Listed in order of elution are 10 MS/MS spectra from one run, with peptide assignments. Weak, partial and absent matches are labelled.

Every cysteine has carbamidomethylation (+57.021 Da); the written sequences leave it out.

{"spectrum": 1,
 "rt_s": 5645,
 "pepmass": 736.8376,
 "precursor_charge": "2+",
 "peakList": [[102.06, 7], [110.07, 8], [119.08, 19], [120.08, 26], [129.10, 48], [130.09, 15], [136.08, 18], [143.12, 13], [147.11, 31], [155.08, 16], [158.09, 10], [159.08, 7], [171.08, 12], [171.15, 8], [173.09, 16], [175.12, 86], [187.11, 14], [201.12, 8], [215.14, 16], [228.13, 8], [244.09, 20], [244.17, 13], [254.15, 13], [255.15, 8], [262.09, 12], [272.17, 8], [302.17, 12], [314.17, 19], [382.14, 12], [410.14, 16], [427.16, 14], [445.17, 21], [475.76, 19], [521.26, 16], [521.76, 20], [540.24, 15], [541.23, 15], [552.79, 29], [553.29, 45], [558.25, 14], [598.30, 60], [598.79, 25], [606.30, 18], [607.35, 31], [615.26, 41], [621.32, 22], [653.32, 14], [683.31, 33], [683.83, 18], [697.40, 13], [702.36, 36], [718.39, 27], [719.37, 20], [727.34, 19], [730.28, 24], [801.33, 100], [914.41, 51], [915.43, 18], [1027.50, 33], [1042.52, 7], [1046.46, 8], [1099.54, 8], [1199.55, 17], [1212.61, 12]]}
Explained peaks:
m/z 175.12: y1 +R
m/z 615.26: y5
m/z 730.28: y6 +D
m/z 801.33: y7 +A
m/z 1027.50: y9 +LI
m/z 1199.55: y11 +GD
m/z 159.08: b2 +TG
m/z 445.17: b5 +NGD
m/z 558.25: b6 +L
m/z 914.41: b10
m/z 158.09: y1-NH3
m/z 427.16: b5-H2O
m/z 540.24: b6-H2O
m/z 541.23: b6-NH3
m/z 653.32: b7-H2O
m/z 244.09: ADG internal
m/z 110.07: imm. H
Assignment: TGNGDLIADGMHDR selected as M+1
Estimated probability: 99%
Mods: none
Monoisotopic mass: 1470.6521 Da
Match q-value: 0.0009

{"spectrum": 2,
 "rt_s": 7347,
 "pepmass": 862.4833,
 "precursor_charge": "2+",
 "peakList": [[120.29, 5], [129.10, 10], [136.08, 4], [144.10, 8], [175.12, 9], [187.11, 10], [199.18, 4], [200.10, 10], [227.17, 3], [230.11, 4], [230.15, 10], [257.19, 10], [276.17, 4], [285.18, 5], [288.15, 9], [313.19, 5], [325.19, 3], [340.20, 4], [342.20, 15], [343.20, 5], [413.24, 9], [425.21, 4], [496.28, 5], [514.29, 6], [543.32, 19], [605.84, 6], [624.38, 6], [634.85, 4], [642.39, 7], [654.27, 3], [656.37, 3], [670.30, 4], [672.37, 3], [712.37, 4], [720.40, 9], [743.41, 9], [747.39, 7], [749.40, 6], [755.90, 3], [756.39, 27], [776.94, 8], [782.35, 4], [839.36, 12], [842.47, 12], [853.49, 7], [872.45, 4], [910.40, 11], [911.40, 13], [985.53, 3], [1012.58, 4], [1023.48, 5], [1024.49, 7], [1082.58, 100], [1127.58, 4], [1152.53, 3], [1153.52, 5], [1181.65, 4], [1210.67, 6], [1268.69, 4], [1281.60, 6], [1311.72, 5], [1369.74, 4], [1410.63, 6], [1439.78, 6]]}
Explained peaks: no ion series assigned
Assignment: no reliable match

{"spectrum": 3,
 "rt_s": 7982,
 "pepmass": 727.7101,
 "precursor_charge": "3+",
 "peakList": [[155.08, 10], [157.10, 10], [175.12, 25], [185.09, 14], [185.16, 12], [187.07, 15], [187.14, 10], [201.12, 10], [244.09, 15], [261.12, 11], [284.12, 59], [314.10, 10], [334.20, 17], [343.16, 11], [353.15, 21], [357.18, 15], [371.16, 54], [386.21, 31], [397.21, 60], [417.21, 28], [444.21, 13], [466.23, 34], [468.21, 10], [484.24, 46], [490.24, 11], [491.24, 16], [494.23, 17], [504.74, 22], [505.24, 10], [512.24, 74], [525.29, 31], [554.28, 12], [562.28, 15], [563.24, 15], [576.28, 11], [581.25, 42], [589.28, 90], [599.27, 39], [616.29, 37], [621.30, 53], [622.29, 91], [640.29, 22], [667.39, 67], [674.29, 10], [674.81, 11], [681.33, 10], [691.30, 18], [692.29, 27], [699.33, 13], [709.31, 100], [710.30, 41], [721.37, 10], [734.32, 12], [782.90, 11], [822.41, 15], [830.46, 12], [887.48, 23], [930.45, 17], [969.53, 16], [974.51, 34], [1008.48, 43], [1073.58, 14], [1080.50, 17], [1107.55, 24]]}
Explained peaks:
m/z 175.12: y1 +R
m/z 386.21: y3 +PN
m/z 667.39: y6 +PAI
m/z 334.20: y6²⁺
m/z 830.46: y7 +Y
m/z 887.48: y8 +G
m/z 974.51: y9 +S
m/z 1073.58: y10 +V
m/z 822.41: b9
m/z 1008.48: b11 +GE
m/z 504.74: b11²⁺
m/z 1107.55: b12 +V
m/z 554.28: b12²⁺
m/z 721.37: precursor-H2O³⁺
m/z 357.18: GEVA internal
Assignment: SGIHGEVAAGEVVSGYPAIPNR selected as M+1
Estimated probability: 90%
Mods: none
Monoisotopic mass: 2179.1022 Da
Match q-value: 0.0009

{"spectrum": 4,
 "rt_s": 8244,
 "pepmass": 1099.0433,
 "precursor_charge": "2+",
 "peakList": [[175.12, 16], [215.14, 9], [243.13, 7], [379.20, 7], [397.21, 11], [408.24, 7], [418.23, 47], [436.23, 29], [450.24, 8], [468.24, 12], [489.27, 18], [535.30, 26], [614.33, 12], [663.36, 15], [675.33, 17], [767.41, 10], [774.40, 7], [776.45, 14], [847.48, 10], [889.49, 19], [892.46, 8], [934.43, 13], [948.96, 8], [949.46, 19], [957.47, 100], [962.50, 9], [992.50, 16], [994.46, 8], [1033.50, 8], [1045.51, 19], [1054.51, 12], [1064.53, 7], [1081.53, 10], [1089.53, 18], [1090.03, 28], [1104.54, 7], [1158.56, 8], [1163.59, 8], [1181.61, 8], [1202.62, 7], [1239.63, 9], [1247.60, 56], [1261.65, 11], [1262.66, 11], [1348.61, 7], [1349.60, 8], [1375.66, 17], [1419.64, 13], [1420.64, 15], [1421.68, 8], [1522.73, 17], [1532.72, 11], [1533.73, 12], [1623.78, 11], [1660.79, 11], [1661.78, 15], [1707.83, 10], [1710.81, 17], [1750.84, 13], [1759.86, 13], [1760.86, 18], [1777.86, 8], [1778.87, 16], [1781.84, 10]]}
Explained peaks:
m/z 418.23: y4
m/z 489.27: y5 +A
m/z 675.33: y7 +GE
m/z 774.40: y8 +V
m/z 934.43: y9 +C
m/z 1033.50: y10 +V
m/z 1104.54: y11 +A
m/z 1348.61: y13 +DE
m/z 1419.64: y14 +A
m/z 1532.72: y15 +L
m/z 1660.79: y16 +Q
m/z 1759.86: y17 +V
m/z 948.96: y18²⁺ +H
m/z 436.23: b4
m/z 535.30: b5 +V
m/z 663.36: b6 +Q
m/z 776.45: b7 +L
m/z 847.48: b8 +A
m/z 962.50: b9 +D
m/z 1261.65: b12 +EAV
m/z 1421.68: b13 +C
m/z 1777.86: b17
m/z 408.24: a4
m/z 1089.53: precursor-NH3²⁺
m/z 949.46: y18²⁺ iso1
m/z 1090.03: precursor-NH3²⁺ iso1
m/z 1262.66: b12 iso1
m/z 1420.64: y14 iso1
m/z 1533.73: y15 iso1
m/z 1661.78: y16 iso1
m/z 1760.86: y17 iso1
m/z 1778.87: b17 iso1
Assignment: NALHVQLADEAVCVGEAPSSK selected as M+2
Estimated probability: 99%
Mods: only the fixed ones
Monoisotopic mass: 2194.0688 Da
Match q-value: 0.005

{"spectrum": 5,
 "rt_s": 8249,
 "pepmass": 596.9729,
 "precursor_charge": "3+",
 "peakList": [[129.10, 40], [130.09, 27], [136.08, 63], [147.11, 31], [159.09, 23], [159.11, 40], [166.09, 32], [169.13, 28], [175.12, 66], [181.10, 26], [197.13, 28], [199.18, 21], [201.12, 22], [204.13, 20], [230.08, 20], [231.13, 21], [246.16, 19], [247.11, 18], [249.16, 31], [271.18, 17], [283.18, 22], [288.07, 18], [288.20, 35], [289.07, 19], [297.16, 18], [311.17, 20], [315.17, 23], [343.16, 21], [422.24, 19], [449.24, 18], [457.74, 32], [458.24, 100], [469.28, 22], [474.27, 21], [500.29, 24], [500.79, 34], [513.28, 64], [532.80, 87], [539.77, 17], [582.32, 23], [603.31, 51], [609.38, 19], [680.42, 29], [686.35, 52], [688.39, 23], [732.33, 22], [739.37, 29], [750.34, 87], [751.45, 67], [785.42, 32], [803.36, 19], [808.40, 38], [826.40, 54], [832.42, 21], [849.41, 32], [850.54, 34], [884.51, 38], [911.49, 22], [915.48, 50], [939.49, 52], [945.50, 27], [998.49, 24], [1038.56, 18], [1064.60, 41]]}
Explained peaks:
m/z 175.12: y1 +R
m/z 246.16: y2 +A
m/z 474.27: y4 +EV
m/z 603.31: y5 +E
m/z 750.34: y6 +M[Oxidation]
m/z 849.41: y7 +V
m/z 513.28: b4
m/z 739.37: b6 +PE
m/z 826.40: b7 +S
m/z 939.49: b8 +L
m/z 1038.56: b9 +V
m/z 732.33: y6-H2O
m/z 785.42: y7-CH4SO
m/z 686.35: y12-NH3²⁺
m/z 297.16: b5-NH3²⁺
m/z 808.40: b7-H2O
m/z 911.49: a8
Assignment: RENLPESLVM[Oxidation]EEVAR selected as M+1
Estimated probability: 99%
Mods: oxidation on M10
Monoisotopic mass: 1786.8883 Da
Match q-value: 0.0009

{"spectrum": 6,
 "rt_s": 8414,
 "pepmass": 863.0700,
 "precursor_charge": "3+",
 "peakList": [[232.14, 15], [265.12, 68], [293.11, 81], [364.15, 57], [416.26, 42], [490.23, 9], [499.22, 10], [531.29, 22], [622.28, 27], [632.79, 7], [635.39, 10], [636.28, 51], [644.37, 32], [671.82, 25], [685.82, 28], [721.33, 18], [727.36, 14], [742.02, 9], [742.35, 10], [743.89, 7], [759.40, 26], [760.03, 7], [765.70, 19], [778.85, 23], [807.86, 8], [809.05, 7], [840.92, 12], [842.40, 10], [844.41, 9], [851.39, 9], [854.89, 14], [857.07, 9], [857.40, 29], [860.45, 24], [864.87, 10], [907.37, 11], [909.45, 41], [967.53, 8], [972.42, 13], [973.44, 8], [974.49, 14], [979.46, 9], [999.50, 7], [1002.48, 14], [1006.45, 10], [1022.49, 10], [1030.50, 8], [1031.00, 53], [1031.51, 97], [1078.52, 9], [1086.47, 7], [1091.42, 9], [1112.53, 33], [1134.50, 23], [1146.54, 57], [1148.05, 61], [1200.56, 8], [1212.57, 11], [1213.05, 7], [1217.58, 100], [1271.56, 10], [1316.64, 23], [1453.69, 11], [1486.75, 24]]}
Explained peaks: no ion series assigned
Assignment: no confident match

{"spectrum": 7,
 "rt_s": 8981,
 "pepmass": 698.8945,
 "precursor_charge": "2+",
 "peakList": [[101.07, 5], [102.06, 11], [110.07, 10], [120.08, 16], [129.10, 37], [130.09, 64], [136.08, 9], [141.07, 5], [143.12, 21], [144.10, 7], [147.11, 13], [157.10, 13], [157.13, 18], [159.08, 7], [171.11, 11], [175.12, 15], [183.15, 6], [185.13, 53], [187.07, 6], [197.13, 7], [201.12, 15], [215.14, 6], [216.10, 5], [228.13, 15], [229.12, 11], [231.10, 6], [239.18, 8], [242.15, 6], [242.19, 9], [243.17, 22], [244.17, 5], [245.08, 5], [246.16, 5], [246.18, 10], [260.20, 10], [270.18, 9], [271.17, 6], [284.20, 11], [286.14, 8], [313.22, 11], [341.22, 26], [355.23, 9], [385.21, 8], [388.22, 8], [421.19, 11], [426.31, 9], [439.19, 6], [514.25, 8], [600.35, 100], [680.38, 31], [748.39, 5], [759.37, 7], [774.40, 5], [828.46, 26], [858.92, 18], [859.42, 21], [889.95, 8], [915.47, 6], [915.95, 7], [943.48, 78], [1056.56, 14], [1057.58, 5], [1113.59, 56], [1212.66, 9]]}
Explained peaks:
m/z 175.12: y1 +R
m/z 246.16: y2 +A
m/z 600.35: y6
m/z 828.46: y8 +EV
m/z 943.48: y9 +N[Deamidated]
m/z 1056.56: y10 +I
m/z 1113.59: y11 +G
m/z 1212.66: y12 +V
m/z 185.13: b2 +LA
m/z 284.20: b3 +V
m/z 341.22: b4 +G
m/z 157.13: a2
m/z 313.22: a4
m/z 129.10: VG-CO internal
m/z 143.12: AV-CO internal
m/z 157.10: VG internal
m/z 171.11: AV internal
m/z 197.13: VP internal
m/z 201.12: IN[Deamidated]-CO internal
m/z 228.13: AVG internal
m/z 229.12: IN[Deamidated] internal
m/z 242.15: GLA internal
m/z 245.08: N[Deamidated]E internal
m/z 270.18: VGI internal
m/z 286.14: GIN[Deamidated] internal
m/z 385.21: VGIN[Deamidated] internal
m/z 102.06: imm. E
Assignment: LAVGIN[Deamidated]EVPSGLAR
Estimated probability: 99%
Mods: deamidation on N6
Monoisotopic mass: 1395.7722 Da
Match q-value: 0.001

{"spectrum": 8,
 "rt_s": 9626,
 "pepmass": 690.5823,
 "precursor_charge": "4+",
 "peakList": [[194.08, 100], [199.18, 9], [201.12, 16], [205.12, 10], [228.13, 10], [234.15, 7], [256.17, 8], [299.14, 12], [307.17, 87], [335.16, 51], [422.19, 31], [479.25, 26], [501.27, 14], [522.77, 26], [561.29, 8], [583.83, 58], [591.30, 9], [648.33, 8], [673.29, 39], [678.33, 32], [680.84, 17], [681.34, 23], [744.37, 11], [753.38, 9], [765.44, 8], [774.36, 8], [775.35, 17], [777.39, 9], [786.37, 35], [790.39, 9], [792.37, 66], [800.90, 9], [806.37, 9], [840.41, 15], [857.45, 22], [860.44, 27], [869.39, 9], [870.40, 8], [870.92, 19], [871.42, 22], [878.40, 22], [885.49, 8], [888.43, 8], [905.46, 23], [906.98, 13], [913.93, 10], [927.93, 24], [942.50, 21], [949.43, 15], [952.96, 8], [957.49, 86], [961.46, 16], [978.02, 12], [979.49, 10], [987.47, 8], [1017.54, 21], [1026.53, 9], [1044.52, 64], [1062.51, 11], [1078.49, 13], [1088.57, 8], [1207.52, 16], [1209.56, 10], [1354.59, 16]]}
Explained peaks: no ion series assigned
Assignment: unidentified

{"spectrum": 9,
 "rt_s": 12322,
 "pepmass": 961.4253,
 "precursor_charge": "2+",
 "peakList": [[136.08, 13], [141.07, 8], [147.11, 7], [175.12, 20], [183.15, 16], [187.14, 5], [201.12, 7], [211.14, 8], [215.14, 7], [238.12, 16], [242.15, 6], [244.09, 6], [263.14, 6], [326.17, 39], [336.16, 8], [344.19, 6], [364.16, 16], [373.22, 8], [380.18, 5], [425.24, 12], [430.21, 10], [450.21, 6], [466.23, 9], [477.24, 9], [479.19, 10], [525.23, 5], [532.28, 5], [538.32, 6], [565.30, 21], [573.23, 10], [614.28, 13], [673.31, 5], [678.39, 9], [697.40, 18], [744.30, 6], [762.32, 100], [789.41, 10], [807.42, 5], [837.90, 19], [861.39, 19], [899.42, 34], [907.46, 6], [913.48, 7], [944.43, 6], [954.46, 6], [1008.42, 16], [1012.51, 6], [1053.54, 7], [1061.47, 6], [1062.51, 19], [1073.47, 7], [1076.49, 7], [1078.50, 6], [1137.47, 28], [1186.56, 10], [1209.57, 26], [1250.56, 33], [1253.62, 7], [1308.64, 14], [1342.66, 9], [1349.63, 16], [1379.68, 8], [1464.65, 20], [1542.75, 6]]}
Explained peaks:
m/z 147.11: y1 +K
m/z 364.16: y3 +GC
m/z 479.19: y4 +D
m/z 762.32: y6 +PW
m/z 861.39: y7 +V
m/z 1008.42: y8 +M[Oxidation]
m/z 1137.47: y9 +E
m/z 1250.56: y10 +L
m/z 1349.63: y11 +V
m/z 1464.65: y12 +D
m/z 573.23: b5
m/z 1061.47: b9
m/z 744.30: y6-H2O
m/z 944.43: y8-CH4SO
m/z 1073.47: y9-CH4SO
m/z 1186.56: y10-CH4SO
Assignment: ACP[Oxidation]LDVLEM[Oxidation]VPWDGCK
Estimated probability: 45%
Alternative assignments: something unlisted (55%)

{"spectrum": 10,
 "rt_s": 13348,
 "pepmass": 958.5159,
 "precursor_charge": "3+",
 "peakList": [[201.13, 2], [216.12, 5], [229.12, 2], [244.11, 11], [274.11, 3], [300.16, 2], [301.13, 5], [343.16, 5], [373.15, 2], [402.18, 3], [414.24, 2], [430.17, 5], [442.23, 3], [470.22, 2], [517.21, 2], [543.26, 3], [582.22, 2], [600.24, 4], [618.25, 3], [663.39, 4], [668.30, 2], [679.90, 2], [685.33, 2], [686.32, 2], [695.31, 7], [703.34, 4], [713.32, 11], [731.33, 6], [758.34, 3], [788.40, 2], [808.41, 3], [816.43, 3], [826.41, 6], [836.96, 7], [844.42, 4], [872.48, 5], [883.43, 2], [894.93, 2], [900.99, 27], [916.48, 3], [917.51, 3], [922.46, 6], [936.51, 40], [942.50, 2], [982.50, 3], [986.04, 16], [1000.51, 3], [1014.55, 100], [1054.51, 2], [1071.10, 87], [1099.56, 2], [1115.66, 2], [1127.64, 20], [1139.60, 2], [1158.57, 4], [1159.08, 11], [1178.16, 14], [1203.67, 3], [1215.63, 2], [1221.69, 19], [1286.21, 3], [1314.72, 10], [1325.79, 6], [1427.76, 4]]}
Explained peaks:
m/z 917.51: y8
m/z 679.90: y12²⁺
m/z 836.96: y15²⁺ +GQE
m/z 872.48: y16²⁺ +A
m/z 900.99: y17²⁺ +G
m/z 936.51: y18²⁺ +A
m/z 986.04: y19²⁺ +V
m/z 1014.55: y20²⁺ +G
m/z 1071.10: y21²⁺ +I
m/z 1127.64: y22²⁺ +I
m/z 1178.16: y23²⁺ +T
m/z 1221.69: y24²⁺ +S
m/z 1286.21: y25²⁺ +E
m/z 1314.72: y26²⁺ +G
m/z 244.11: b2 +GW
m/z 301.13: b3 +G
m/z 430.17: b4 +E
m/z 517.21: b5 +S
m/z 618.25: b6 +T
m/z 731.33: b7 +I
m/z 844.42: b8 +I
m/z 1000.51: b10 +GV
m/z 414.24: y4-H2O
m/z 600.24: b6-H2O
m/z 713.32: b7-H2O
m/z 826.41: b8-H2O
m/z 883.43: b9-H2O
m/z 982.50: b10-H2O
m/z 402.18: a4
m/z 703.34: a7
m/z 816.43: a8
m/z 373.15: WGE internal
m/z 442.23: QEIA internal
Assignment: GWGESTIIGVAGAGQEIATRPFQLVTGR selected as M+2
Estimated probability: 99%
Mods: none
Monoisotopic mass: 2870.5039 Da
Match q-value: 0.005

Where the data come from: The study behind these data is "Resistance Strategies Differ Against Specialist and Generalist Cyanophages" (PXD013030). Conditions of this sample: organism: Synechococcus; treatment: cyanophage infection. Proteins were subjected to digestion with trypsin. MS/MS on Q Exactive, fragmentation by HCD.